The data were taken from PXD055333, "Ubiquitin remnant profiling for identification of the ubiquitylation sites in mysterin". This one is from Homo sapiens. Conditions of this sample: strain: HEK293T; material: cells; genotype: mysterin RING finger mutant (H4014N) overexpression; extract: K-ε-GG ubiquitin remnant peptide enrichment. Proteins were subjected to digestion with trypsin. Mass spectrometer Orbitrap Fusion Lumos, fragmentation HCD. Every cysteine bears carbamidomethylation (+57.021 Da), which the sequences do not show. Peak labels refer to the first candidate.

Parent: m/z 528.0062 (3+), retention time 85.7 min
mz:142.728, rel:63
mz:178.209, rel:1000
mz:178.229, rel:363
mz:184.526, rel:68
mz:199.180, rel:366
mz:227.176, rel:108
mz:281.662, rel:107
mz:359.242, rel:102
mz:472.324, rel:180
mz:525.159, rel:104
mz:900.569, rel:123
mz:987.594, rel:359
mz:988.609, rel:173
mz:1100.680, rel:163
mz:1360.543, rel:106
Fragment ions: 199.180 is a(2), 987.594 is y(8), 472.324 is y(4), 1100.680 is y(9), 900.569 is y(7), 227.176 is b(2), 359.242 is y(3)
Proposed sequence: LLAALLSSK[GG]VLAIR
How sure: 90%
PTMs: a diglycine remnant of ubiquitin on K9
Chemical formula: C72H132N20O19
Error: -0.6 ppm
Intensity explained: 41%
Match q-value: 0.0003
From protein: Tetratricopeptide repeat protein 12 (TTC12, Q9H892)
Residues: 344-357
Organism: Homo sapiens
Observed mass: 1580.997 Da
Residues whose order the peaks leave open: A3-L5, S8-V10, A12-R14